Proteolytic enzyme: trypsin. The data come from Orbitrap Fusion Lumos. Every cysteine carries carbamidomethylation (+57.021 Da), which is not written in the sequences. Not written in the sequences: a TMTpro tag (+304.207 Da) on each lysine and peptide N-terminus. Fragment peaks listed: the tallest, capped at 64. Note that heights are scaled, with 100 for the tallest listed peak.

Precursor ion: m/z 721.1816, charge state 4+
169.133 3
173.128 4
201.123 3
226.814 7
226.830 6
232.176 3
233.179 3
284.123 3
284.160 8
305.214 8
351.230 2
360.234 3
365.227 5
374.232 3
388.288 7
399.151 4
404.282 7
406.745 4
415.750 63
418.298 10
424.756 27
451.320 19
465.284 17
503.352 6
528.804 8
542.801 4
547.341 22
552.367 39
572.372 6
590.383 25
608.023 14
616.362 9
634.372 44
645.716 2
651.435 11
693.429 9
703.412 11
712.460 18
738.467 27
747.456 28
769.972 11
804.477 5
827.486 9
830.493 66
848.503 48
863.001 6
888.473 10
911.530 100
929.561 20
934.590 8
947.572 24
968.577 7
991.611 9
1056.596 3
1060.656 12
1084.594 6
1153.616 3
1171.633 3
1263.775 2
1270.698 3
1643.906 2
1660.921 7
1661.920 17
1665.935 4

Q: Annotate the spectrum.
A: 173.128 int SI-CO, 201.123 int SI, 284.123 int PAD, 284.160 int PVS, 305.214 tag ion, 399.151 int PADD, 418.298 b1, 451.320 y1, 547.341 b2, 552.367 y2, 608.023 y12³⁺, 616.362 b3-H2O, 634.372 b3, 645.716 y13³⁺, 651.435 y3, 712.460 y8²⁺, 738.467 y4, 747.456 b4, 769.972 y9²⁺, 827.486 y10²⁺, 830.493 b5-H2O, 848.503 b5, 863.001 y11²⁺, 888.473 int PADDKG, 911.530 y12²⁺, 929.561 b6-H2O, 934.590 y6, 947.572 b6, 991.611 y7, 1060.656 b7

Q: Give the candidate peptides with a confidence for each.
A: LESITVLPADDKGPVSVTK, probability 0.99

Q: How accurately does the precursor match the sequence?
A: Calculated m/z 721.1821 implies an error of -0.7 ppm.